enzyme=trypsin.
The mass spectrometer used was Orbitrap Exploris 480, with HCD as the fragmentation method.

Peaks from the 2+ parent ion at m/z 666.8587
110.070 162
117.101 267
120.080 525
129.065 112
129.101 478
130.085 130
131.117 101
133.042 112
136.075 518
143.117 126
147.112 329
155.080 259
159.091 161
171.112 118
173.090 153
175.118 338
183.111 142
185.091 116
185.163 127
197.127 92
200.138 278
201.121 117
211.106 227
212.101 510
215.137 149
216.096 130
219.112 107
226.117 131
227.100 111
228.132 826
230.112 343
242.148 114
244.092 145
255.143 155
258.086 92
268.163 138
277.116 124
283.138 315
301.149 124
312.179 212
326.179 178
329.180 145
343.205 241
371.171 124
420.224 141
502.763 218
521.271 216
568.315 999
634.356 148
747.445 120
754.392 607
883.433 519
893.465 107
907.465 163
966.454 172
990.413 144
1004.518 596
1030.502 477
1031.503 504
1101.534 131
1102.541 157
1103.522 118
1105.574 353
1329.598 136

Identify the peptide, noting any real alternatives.
VQTPC[Carbamidomethyl]LLTC[Carbamidomethyl]IK
Certainty: 90%

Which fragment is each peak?
129.101 y(1)-H2O, 130.085 y(1)-NH3, 133.042 Imm-C(cam), 147.112 y(1), 200.138 a(2), 211.106 b(2)-NH3, 228.132 b(2), 329.180 b(3), 371.171 int. PC[Carbamidomethyl]L, 420.224 y(3), 502.763 y(8)++, 521.271 y(4), 634.356 y(5), 747.445 y(6), 907.465 y(7), 1004.518 y(8), 1105.574 y(9)